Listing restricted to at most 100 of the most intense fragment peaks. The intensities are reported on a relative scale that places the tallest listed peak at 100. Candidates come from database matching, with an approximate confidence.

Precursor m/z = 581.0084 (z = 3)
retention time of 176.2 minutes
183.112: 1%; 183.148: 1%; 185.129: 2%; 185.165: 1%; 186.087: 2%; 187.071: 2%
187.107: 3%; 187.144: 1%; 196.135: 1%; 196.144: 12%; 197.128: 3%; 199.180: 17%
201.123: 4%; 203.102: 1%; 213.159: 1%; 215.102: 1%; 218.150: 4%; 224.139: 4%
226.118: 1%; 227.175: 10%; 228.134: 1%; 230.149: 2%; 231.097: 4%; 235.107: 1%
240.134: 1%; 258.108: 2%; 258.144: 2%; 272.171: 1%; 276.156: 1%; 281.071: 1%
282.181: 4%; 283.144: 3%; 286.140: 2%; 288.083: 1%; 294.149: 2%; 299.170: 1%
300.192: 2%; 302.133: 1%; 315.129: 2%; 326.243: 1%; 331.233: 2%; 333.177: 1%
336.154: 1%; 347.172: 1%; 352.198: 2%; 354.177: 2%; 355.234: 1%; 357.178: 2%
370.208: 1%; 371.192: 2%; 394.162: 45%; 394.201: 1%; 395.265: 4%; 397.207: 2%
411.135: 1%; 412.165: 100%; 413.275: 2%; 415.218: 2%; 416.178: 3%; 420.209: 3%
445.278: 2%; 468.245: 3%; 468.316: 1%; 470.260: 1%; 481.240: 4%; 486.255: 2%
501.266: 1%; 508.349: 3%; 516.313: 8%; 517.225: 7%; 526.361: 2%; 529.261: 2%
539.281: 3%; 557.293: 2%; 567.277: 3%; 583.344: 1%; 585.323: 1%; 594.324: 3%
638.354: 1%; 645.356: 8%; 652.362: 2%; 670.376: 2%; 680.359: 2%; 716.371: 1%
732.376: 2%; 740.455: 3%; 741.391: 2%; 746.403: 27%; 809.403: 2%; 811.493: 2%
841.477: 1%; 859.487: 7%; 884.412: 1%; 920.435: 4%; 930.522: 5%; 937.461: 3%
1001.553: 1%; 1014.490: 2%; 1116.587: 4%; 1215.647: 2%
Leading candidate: LIVSIVDAAITEANIAK [very strong, 99%]
Modifications: none; Precursor mass error: +0.0 ppm; Species: Chlorobaculum tepidum; Observed mass: 1740.003 Da; Order taken from the database: A16-K17
Ions assigned: a2 = 199.180 | y2-NH3 = 201.123 | y2 = 218.150 | b2 = 227.175 | internal DAA = 258.108 | internal IVS-H2O = 282.181 | internal VDA = 286.140 | internal ANI = 299.170 | internal IVS = 300.192 | internal TEA = 302.133 | internal EAN = 315.129 | b3 = 326.243 | y3 = 331.233 | internal VDAA = 357.178 | internal ANIA = 370.208 | internal DAAI = 371.192 | b4-H2O = 395.265 | b4 = 413.275 | internal SIVD = 415.218 | internal TEAN = 416.178 | y4 = 445.278 | b5-H2O = 508.349 | y5 = 516.313 | b5 = 526.361 | y6 = 645.356 | b7 = 740.455 | y7 = 746.403 | b8 = 811.493 | y8-H2O = 841.477 | y8 = 859.487 | y9 = 930.522 | y10 = 1001.553 | y11 = 1116.587 | y12 = 1215.647

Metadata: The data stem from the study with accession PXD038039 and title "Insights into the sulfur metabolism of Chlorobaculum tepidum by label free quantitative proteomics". Taxon: Chlorobaculum tepidum TLS. The proteins underwent trypsin digestion. Fragmentation was done with HCD.